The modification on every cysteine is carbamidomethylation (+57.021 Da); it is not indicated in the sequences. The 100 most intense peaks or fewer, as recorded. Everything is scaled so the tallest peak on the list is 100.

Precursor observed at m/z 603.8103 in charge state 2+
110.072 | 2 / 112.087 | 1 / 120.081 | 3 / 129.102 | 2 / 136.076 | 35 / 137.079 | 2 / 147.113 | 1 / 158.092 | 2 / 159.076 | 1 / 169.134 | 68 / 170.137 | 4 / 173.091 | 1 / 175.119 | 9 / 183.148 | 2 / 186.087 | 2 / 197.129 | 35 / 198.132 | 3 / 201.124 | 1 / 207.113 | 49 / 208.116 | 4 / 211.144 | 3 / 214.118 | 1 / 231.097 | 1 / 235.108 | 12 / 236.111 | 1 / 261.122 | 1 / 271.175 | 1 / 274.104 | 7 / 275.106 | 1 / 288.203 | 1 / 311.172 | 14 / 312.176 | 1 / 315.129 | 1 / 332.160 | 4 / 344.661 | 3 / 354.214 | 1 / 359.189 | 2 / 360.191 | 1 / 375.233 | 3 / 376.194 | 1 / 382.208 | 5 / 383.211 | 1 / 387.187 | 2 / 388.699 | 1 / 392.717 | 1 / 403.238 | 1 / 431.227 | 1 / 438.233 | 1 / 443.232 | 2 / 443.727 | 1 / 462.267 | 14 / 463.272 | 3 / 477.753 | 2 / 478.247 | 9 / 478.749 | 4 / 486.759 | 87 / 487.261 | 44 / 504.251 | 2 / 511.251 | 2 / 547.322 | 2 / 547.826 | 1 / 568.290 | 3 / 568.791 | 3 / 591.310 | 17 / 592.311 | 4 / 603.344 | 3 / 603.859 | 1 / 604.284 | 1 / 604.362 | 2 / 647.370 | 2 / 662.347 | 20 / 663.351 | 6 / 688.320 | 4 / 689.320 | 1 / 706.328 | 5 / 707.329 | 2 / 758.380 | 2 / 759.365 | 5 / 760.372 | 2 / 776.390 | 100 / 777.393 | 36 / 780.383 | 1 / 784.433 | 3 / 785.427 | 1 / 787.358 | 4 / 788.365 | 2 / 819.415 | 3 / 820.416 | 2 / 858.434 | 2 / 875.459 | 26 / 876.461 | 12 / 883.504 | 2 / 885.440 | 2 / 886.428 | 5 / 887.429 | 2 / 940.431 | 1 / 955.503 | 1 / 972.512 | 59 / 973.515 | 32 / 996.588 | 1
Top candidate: AYPVNAESSIR
ID confidence: high, 99%
Other contenders: none found
Elemental formula: C52H83N15O18 | Calculated monoisotopic mass: 1205.6041 Da | Explained intensity: 89% | Backbone bonds with an ion: 10 of 10 | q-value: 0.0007 | Precursor neutral mass: 1205.606 Da
Marked peaks: 175.119 = y1 +R, 288.203 = y2 +I, 375.233 = y3 +S, 462.267 = y4 +S, 591.310 = y5 +E, 662.347 = y6 +A, 776.390 = y7 +N, 388.699 = y7^2, 875.459 = y8 +V, 438.233 = y8^2, 972.512 = y9 +P, 486.759 = y9^2, 568.290 = y10^2 +Y, 235.108 = b2 +AY, 332.160 = b3 +P, 431.227 = b4 +V, 158.092 = y1-NH3, 271.175 = y2-NH3, 758.380 = y7-H2O, 759.365 = y7-NH3, 858.434 = y8-NH3, 477.753 = y9-H2O^2, 478.247 = y9-NH3^2, 207.113 = a2, 169.134 = int PV-CO, 186.087 = int NA, 197.129 = int PV, 201.124 = int SI, 214.118 = int VN, 261.122 = int YP, 311.172 = int PVN, 315.129 = int NAE, 360.191 = int YPV, 382.208 = int PVNA, 511.251 = int PVNAE, 112.087 = R-NH3 immonium, 136.076 = Y immonium, 137.079 = Y immonium 13C, 170.137 = int PV-CO 13C, 198.132 = int PV 13C, 208.116 = a2 13C, 236.111 = b2 13C, 312.176 = int PVN 13C, 383.211 = int PVNA 13C, 463.272 = y4 13C, 478.749 = y9-NH3^2 13C, 487.261 = y9^2 13C, 568.791 = y10^2 13C, 592.311 = y5 13C, 663.351 = y6 13C, 760.372 = y7-NH3 13C, 777.393 = y7 13C, 876.461 = y8 13C, 973.515 = y9 13C

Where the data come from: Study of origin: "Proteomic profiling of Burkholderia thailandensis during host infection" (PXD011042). Species in the dataset: Homo sapiens and Burkholderia thailandensis. The study applies BONCAT labelling (azidonorleucine incorporated through an engineered methionyl-tRNA synthetase, then biotin click chemistry and streptavidin enrichment) to Burkholderia thailandensis. It profiles the bacterial proteome during infection of A549 human lung epithelial cells and compares it with bacterial monoculture in LB. Input lysates and enriched eluates were analysed, with three biological replicates per condition for the quantitative comparison. Sample details: extract: total lysate (input); fraction: gel band 9. The protein sample was treated with trypsin for digestion. The peptides were measured on Q Exactive.